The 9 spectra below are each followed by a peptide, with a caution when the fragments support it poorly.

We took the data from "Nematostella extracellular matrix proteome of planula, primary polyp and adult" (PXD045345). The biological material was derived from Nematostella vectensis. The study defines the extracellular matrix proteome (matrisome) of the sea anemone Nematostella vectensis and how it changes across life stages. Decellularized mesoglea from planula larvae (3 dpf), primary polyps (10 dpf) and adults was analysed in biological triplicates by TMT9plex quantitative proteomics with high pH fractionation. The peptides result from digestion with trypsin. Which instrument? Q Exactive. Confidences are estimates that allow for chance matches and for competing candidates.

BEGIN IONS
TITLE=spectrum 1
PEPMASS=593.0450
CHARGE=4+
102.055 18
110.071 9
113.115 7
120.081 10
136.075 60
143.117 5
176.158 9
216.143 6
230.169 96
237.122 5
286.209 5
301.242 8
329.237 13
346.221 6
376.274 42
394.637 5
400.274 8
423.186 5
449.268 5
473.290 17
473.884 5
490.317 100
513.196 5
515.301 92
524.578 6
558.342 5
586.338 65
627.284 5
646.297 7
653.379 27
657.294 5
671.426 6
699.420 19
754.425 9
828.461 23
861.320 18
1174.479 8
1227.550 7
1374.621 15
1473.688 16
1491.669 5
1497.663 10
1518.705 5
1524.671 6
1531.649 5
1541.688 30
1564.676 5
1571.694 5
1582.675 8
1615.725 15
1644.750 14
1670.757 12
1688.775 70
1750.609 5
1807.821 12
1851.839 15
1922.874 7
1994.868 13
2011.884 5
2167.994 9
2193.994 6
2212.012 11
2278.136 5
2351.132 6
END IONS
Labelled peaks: no assignments
Ranking: not identified

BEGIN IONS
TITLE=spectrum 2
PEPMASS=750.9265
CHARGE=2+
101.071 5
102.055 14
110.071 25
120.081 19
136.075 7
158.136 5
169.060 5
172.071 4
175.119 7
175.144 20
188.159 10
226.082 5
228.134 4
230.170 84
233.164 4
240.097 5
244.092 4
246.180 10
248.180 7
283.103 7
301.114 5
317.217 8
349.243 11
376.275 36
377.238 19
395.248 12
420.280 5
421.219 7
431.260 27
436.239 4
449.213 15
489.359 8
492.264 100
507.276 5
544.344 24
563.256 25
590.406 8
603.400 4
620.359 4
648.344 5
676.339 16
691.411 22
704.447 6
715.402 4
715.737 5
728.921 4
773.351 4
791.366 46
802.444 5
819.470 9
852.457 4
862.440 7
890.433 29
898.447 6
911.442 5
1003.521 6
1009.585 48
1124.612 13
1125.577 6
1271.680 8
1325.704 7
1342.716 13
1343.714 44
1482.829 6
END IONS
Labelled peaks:
120.081,immonium F
230.170,whole tag
349.243,a1
376.275,y1
377.238,b1
489.359,y2
492.264,b2
590.406,y3
704.447,y4
911.442,b6
1009.585,y7
1124.612,y8
1125.577,b8
Ranking: {"(+229.16)-FN(+0.98)GTFNTLK(+229.16)": "99%"}
Mods: a TMT 6/10/11-plex tag on the N-terminus, deamidation on N2 and a TMT 6/10/11-plex tag on K9
Matched intensity: 40%
Protein match: Adenosylhomocysteinase (NEMVEDRAFT_v1g192745, A7SRK8)
Order not fixed by the main ion series: G3-F5

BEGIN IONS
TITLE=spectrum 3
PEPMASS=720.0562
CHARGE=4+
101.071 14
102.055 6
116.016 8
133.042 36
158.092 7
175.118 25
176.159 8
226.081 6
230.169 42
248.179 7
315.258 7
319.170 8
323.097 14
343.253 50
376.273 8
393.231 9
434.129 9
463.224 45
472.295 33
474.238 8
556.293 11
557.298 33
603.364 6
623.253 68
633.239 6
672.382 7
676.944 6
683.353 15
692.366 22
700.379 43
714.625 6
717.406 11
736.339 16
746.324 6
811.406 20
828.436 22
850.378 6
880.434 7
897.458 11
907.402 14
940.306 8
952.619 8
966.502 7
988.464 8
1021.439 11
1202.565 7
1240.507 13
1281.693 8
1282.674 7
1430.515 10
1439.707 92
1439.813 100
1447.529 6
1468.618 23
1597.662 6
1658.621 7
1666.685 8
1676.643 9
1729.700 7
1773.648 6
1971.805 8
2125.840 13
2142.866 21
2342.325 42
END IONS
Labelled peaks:
101.071,immonium Q
102.055,immonium E
133.042,immonium C(cam)
158.092,y1-NH3
175.118,y1
230.169,whole tag
315.258,a1
319.170,y3
343.253,b1
463.224,y5
472.295,b2
623.253,y6
672.382,a4
683.353,b4-NH3
700.379,b4
736.339,y7
811.406,b5-NH3
828.436,b5
850.378,y8
907.402,y9
988.464,b6
1021.439,y10
1202.565,b8
1430.515,y13-NH3
1447.529,y13
1597.662,b11
1658.621,y15-NH3
1773.648,y16-NH3
Ranking: {"(+229.16)-LENNQC(+57.02)VDIDEC(+57.02)VNGNIC(+57.02)GSGSR plus a calcium ion in place of two protons (+37.947 Da), site not determined": "90%"}
Protein match: EGF-like domain-containing protein (NEMVEDRAFT_v1g182469, A7RVN4)

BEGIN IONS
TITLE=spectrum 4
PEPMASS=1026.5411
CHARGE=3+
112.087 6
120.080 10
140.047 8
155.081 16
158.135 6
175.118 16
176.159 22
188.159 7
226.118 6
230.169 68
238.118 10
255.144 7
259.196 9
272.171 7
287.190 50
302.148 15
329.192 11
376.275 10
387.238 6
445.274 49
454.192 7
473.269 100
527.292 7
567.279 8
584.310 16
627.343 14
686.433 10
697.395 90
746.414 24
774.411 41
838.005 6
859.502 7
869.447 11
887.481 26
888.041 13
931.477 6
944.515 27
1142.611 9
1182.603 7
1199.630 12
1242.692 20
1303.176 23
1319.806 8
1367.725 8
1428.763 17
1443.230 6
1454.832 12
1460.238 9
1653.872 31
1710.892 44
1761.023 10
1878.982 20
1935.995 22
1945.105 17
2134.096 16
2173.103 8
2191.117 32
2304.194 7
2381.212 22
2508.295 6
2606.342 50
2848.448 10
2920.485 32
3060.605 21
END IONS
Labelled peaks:
112.087,immonium R-NH3
120.080,immonium F
155.081,internal PG
175.118,y1
226.118,internal GPA
230.169,whole tag
255.144,y2-NH3
259.196,a1
272.171,y2
287.190,b1
302.148,internal PGF
329.192,y3
445.274,a2
473.269,b2
527.292,y5
584.310,y6
627.343,b4
697.395,y7
746.414,a5
774.411,b5
869.447,y9
931.477,y17-NH3^2
944.515,b7
1142.611,b9
1182.603,b20-NH3^2
1199.630,b10
1303.176,y25^2
1367.725,b12
1653.872,y14
1710.892,y15
1878.982,y17
1935.995,y18
2134.096,y20
2173.103,y21-H2O
2191.117,y21
2304.194,y22
2381.212,b20
2508.295,y24
Ranking: {"(+229.16)-GWPGFIGPTGPAGP(+15.99)QGEK(+229.16)GDIGPTGPR": "25%"}

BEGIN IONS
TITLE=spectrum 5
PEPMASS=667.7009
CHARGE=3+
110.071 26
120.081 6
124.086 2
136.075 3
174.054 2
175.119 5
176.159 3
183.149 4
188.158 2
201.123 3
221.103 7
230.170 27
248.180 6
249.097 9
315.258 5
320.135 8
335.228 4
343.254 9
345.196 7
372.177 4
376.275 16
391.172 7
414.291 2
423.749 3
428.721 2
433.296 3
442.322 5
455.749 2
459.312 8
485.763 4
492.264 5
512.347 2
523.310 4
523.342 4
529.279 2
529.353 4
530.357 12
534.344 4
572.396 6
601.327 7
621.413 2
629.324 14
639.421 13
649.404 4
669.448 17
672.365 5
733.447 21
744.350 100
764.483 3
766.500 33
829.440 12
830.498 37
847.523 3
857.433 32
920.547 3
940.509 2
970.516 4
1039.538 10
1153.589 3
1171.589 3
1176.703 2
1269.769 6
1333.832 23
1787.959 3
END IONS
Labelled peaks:
110.071,immonium H
120.081,immonium F
201.123,internal LS
230.170,whole tag
345.196,b1
376.275,y1
459.312,y2-CH4SO
485.763,b6^2
492.264,b2
523.310,y2
529.279,b7^2
572.396,y3-CH4SO
601.327,a3
629.324,b3
669.448,y4-CH4SO
733.447,y4
744.350,b4
766.500,y5-CH4SO
829.440,a5
830.498,y5
857.433,b5
970.516,b6
1039.538,b7-H2O
1153.589,b8-H2O
1171.589,b8
Ranking: {"(+229.16)-DFHDLLSNPPLM(+15.99)K(+229.16)": "99%"}
Mods: a TMT 6/10/11-plex tag on the N-terminus, oxidation on M12 and a TMT 6/10/11-plex tag on K13
Matched intensity: 68%
Protein match: Serine/threonine-protein phosphatase 6 regulatory subunit 3 (NEMVEDRAFT_v1g175233, A7SX83)
Order not fixed by the main ion series: P10-L11

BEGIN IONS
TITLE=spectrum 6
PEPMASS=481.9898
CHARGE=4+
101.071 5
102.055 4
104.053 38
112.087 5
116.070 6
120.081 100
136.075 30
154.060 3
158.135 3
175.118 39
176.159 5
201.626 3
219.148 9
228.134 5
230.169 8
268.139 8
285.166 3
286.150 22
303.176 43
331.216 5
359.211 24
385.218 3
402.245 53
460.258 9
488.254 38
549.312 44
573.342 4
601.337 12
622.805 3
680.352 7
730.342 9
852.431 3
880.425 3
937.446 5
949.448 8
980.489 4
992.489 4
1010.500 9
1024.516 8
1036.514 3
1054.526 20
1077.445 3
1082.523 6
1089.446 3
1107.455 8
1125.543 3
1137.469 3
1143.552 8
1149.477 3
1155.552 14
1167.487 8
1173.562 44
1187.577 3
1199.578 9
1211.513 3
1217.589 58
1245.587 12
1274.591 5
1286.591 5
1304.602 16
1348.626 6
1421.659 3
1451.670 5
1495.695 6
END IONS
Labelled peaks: no assignments
Ranking: unassigned

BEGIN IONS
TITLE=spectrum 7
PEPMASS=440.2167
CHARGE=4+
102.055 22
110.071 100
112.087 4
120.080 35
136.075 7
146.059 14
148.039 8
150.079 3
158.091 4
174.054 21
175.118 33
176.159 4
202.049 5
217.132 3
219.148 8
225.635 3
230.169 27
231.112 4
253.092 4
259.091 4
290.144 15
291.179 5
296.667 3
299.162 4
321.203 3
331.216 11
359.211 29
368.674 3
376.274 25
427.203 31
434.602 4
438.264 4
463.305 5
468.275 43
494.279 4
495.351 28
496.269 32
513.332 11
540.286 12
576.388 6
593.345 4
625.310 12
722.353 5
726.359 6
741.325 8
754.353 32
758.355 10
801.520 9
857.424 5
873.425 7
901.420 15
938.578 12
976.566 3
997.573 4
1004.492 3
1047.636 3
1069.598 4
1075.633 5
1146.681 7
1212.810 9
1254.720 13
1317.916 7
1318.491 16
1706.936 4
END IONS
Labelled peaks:
102.055,immonium E
110.071,immonium H
112.087,immonium R-NH3
120.080,immonium F
158.091,y1-NH3
175.118,y1
230.169,whole tag
253.092,internal HD
259.091,internal EE
290.144,y2
331.216,a1
359.211,b1
368.674,b4-H2O^2
427.203,y3
468.275,a2
496.269,b2
540.286,y4
625.310,b3
726.359,a4
741.325,y5-NH3
754.353,b4
758.355,y5
857.424,y6
873.425,a5
901.420,b5
1004.492,y7
Ranking: {"(+229.16)-EHEEFVW(+31.99)LHDR": "90%"}
Mods: a TMT 6/10/11-plex tag on the N-terminus and dioxidation on W7
Matched intensity: 64%
Protein match: Sorting nexin (NEMVEDRAFT_v1g161158, A7RP73)
Order not fixed by the main ion series: none

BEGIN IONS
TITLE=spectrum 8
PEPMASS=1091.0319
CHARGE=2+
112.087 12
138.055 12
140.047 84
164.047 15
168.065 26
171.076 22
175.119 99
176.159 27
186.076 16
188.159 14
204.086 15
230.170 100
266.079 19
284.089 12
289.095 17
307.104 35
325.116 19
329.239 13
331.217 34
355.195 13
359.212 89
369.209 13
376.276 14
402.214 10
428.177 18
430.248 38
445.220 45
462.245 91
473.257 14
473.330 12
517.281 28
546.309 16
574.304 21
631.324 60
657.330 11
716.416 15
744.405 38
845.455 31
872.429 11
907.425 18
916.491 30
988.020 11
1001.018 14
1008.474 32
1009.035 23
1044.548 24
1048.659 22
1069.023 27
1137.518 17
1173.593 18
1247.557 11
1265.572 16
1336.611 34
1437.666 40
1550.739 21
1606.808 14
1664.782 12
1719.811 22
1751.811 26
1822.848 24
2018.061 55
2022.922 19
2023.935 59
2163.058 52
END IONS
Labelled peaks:
112.087,immonium R-NH3
175.119,y1
230.170,whole tag
331.217,a1
359.212,b1
430.248,b2
445.220,y3-NH3
462.245,y3
517.281,b3
631.324,b4
716.416,a5
744.405,b5
845.455,b6
907.425,y8
916.491,b7
1008.474,y9
1044.548,b8
1137.518,y10
1173.593,b9
1247.557,y11-H2O
1265.572,y11
1336.611,y12
1437.666,y13
1550.739,y14
1664.782,y15
1719.811,b15
1751.811,y16
1822.848,y17
Ranking: {"(+229.16)-EASNLTAQETGSTAEPW(+3.99)R": "90%"}
Mods: a TMT 6/10/11-plex tag on the N-terminus and oxidation to kynurenine on W17
Matched intensity: 56%
Order not fixed by the main ion series: G11-E15, P16-W17

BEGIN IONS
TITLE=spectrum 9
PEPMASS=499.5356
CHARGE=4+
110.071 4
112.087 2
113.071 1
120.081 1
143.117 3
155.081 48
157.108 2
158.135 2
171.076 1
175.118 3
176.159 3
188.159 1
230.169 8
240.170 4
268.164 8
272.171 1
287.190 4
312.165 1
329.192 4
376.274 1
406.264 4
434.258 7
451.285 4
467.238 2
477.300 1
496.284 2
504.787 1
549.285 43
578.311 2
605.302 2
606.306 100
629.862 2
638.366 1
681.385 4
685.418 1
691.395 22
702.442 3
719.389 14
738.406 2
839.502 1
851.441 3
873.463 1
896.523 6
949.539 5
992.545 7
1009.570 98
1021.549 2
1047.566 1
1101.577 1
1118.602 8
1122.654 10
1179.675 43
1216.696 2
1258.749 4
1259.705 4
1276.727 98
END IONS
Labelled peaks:
110.071,immonium H
112.087,immonium R-NH3
120.081,immonium F
155.081,internal PG
157.108,y1-H2O
171.076,internal P(+15.99)G
175.118,y1
230.169,whole tag
268.164,internal GIP
272.171,y2
287.190,b1
312.165,y3-NH3
329.192,y3
406.264,a2
434.258,b2
549.285,b3
578.311,a4
606.306,b4
681.385,internal P(+15.99)GH(+15.99)K(+229.16)
691.395,a5
719.389,b5
738.406,internal P(+15.99)GH(+15.99)K(+229.16)G
839.502,y5
873.463,b7
896.523,y6
992.545,y7-NH3
1009.570,y7
1122.654,y8
1179.675,y9
1259.705,y10-NH3
1276.727,y10
Ranking: {"(+229.16)-GFDGIPGLP(+15.99)GH(+15.99)K(+229.16)GPR": "60%", "(+229.16)-GFDGIPGLP(+15.99)GHK(+229.16)GP(+15.99)R": "15%"}